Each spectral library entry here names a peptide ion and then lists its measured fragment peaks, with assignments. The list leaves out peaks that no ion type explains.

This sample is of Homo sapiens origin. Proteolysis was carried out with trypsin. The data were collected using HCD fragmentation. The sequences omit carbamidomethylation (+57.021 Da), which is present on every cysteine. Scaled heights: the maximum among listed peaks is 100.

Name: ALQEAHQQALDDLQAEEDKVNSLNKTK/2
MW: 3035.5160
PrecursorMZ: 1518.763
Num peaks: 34
490.297 14 y4
603.379 5 y5
622.329 8 a6
650.324 18 b6
690.413 10 y6
778.382 23 b7
804.455 20 y7
903.524 10 y8
906.440 20 b8
977.477 14 b9
1031.619 34 y9
1090.562 15 b10
1146.640 10 y10
1205.587 38 b11
1262.633 14 y22 2+
1275.688 10 y11
1298.154 13 y23 2+
1320.614 31 b12
1395.187 15 b25 2+
1404.731 6 y12
1433.695 8 b13
1437.200 5 b26-NH3 2+
1445.713 9 b26 2+
1475.771 8 y13
1509.758 47 p-H2O 2+
1510.255 100 p-NH3 2+
1561.754 7 b14
1603.830 5 y14
1716.909 18 y15
1761.843 5 b16
1831.932 18 y16
1890.873 4 b17
1946.956 5 y17
2005.901 9 b18
Estimated confidence: 99%

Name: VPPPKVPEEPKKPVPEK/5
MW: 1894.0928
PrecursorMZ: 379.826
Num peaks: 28
129.102 100 y1-H2O
130.086 21 y1-NH3
147.113 36 y1
169.133 34 a2
187.107 11 y3 2+
195.112 13 internal PP
197.128 24 b2
199.107 18 internal PE-CO
226.154 54 internal PK
227.102 37 internal PE
258.144 11 y2-H2O
260.168 21 b5 2+
276.155 11 y2
285.168 23 y5 2+
323.207 23 internal PPK
325.223 19 internal PKV
354.249 12 internal PKK
355.197 19 y3-H2O
356.144 13 internal PEE
373.207 98 y3
420.260 19 internal PPPK
426.574 34 y11 3+
461.789 21 y8 2+
517.305 13 y9-H2O 2+
534.646 14 y14 3+
566.997 22 y15 3+
569.328 29 y5
639.358 33 y11 2+
Estimated confidence: 99%